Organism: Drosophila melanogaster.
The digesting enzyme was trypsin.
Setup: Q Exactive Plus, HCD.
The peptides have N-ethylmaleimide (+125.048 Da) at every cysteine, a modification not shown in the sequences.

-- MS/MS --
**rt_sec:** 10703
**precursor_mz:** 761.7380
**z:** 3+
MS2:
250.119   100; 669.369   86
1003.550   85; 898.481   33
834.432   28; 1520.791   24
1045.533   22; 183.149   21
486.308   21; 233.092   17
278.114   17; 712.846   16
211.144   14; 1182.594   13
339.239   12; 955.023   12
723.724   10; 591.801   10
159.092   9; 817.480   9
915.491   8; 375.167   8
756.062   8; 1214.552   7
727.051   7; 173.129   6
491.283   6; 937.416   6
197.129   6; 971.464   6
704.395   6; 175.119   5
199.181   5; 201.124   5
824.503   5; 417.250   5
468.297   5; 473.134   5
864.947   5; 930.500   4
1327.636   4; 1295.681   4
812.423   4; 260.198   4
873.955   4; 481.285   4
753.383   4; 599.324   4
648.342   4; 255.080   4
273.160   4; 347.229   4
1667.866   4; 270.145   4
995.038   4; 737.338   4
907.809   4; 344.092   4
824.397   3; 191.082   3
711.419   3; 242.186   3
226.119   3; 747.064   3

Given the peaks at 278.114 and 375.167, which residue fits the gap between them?
They sit 97.053 apart, and that matches proline (P) (residue mass 97.053).

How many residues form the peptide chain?
Residue count: 19.

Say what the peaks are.
mz,ion
173.129,internal-SI-28
183.149,internal-PL-28
201.124,internal-SI
211.144,internal-PL
226.119,internal-PQ
242.186,y2-18
250.119,a2
260.198,y2
278.114,b2
339.239,internal-PLK
347.229,y3
375.167,b3
486.308,internal-PLKF
491.283,y5
591.801,y10(2+)
599.324,b5-17
648.342,y11(2+)
669.369,y17(3+)
704.395,y7
711.419,internal-PLKFPQ
723.724,y18(3+)
756.062,precursor-17(3+)
817.480,y8
834.432,y14(2+)
898.481,y15(2+)
955.023,y16(2+)
995.038,y17-17(2+)
1003.550,y17(2+)
1045.533,y9
1182.594,y10
1295.681,y11
1520.791,y13
1667.866,y14

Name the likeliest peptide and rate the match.
NYPLKFPQLHCLNVGSSIK
Certainty: almost certain
Competing matches: none